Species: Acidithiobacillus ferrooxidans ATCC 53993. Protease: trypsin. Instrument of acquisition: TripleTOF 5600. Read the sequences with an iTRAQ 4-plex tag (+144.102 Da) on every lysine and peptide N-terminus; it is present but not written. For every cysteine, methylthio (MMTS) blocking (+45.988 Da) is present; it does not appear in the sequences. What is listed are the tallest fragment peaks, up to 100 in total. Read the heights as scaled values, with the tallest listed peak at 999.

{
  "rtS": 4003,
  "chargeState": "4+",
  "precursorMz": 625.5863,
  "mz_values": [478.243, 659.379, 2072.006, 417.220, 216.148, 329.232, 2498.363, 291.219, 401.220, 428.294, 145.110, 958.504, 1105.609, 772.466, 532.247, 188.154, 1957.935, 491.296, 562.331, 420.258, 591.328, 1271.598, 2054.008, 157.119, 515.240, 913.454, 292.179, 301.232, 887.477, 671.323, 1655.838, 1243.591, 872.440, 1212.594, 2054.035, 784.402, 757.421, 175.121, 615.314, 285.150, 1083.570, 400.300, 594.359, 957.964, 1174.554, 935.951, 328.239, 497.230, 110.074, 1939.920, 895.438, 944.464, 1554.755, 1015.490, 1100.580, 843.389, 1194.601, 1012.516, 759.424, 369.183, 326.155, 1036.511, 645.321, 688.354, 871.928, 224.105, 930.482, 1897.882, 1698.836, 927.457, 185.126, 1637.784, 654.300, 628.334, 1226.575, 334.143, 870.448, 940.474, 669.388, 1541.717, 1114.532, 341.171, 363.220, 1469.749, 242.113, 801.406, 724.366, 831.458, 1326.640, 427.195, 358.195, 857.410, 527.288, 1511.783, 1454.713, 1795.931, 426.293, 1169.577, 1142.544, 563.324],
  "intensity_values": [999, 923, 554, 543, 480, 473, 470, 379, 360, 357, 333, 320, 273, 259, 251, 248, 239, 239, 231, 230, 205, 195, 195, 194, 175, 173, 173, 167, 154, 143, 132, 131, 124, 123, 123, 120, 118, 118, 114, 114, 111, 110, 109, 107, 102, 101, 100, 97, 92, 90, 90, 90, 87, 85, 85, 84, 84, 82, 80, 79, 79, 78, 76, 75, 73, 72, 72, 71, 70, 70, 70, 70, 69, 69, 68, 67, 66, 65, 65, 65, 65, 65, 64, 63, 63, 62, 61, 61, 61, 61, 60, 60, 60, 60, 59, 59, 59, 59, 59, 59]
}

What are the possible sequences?
1. AIVPSGASTGEREAVELRDGGQR [0.99]

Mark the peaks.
{"cleaved tag": 145.110, "y1": 175.121, "a1": 188.154, "b1": 216.148, "internal PSG": 242.113, "a2": 301.232, "b2": 329.232, "a3": 400.300, "y7++": 401.220, "y4": 417.220, "b3": 428.294, "y5": 532.247, "y11++": 615.314, "y6-NH3": 671.323, "y6": 688.354, "y21+++": 724.366, "y7-NH3": 784.402, "y16-NH3++": 871.928, "y8-NH3": 913.454, "y8": 930.482, "y18-NH3++": 935.951, "y18++": 944.464, "y9-NH3": 1012.516, "y20++": 1036.511, "y10-NH3": 1083.570, "y10": 1100.580, "y11-NH3": 1212.594, "y14-NH3": 1554.755, "y19-NH3": 1957.935, "y20-H2O": 2054.008, "y20": 2072.006}

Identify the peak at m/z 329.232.
The peak at m/z 329.232 is assigned to b2, which represents the first 2 residues (AI), charge 1+.